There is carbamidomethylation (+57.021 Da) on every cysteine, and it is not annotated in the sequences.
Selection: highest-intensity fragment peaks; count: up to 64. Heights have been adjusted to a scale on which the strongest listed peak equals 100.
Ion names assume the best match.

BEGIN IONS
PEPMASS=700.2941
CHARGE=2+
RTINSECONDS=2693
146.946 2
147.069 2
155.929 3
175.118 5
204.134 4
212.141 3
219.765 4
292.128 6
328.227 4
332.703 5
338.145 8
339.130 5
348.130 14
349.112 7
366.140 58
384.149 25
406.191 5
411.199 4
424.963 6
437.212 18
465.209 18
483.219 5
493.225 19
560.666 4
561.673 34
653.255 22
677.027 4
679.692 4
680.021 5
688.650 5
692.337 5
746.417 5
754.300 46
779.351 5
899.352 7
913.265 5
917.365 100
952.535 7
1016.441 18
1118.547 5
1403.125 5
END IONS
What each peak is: 204.134 [y2], 406.191 [y4], 493.225 [y5], 653.255 [y6], 754.300 [y7], 917.365 [y8], 1016.441 [y9], 384.149 [b4], 483.219 [b5], 899.352 [y8-H2O], 366.140 [b4-H2O], 465.209 [b5-H2O]
Suggested sequence: (pyro)-QNGTVYTCSSDGK
Confidence: 99%
Next best: none
PTMs: cyclisation to pyroglutamate on the N-terminus
Molecular formula: C56H86N16O24S
Precursor mass error: +1.1 ppm
Bonds covered: 7 of 12
Protein match: General transcription factor 3C polypeptide 4 (GTF3C4, Q9UKN8)
Species: Homo sapiens

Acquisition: Biological source: Homo sapiens. Sample conditions: strain: NB4; material: cells; medium: RPMI-1640; method: label-free nanoLC-MS/MS, Q Exactive, Top10 HCD. Enzyme used for proteolysis: trypsin. Fragmentation = HCD.